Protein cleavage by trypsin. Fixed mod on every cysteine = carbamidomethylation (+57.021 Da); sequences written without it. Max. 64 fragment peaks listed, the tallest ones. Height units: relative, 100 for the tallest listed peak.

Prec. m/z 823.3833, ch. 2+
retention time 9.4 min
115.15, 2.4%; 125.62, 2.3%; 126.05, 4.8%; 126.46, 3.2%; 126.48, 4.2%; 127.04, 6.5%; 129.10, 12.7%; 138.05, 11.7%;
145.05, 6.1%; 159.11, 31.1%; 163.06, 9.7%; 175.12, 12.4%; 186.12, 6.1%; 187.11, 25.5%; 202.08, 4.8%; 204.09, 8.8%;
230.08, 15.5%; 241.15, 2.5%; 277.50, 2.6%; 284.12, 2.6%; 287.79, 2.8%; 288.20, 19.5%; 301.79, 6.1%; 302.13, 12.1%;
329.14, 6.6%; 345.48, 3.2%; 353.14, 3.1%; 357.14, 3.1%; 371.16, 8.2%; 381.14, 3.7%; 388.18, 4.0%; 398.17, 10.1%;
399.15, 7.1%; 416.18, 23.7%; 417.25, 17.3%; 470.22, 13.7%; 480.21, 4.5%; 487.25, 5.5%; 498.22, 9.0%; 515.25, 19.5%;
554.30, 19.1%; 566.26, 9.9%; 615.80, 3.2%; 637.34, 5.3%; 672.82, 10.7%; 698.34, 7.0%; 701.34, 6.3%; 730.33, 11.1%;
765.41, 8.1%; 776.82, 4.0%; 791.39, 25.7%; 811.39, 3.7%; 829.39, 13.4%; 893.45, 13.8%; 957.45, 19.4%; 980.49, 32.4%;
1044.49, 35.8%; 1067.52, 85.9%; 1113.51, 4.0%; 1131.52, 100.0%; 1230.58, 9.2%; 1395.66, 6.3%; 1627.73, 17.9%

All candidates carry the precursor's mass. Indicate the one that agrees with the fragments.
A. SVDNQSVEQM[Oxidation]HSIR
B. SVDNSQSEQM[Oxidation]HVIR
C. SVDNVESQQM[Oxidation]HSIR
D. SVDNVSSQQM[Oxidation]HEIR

Pick D, SVDNVSSQQM[Oxidation]HEIR.

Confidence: almost certain
Annotated peaks: 159.11 a2, 175.12 y1, 187.11 b2, 202.08 int. DN-CO, 230.08 int. DN, 284.12 b3-H2O, 288.20 y2, 302.13 b3, 329.14 int. VDN, 388.18 a4, 398.17 b4-H2O, 399.15 b4-NH3, 416.18 b4, 417.25 y3, 470.22 y7-H2O++, 487.25 a5, 498.22 b5-NH3, 515.25 b5, 554.30 y4, 566.26 y9++, 615.80 y10++, 637.34 y5-CH4SO, 672.82 y11++, 698.34 y12-CH4SO++, 701.34 y5, 730.33 y12++, 791.39 prec-CH4SO++, 811.39 y6-H2O, 829.39 y6, 957.45 y7, 980.49 y8-CH4SO, 1044.49 y8, 1067.52 y9-CH4SO, 1113.51 y9-H2O, 1131.52 y9, 1230.58 y10, 1395.66 y12-CH4SO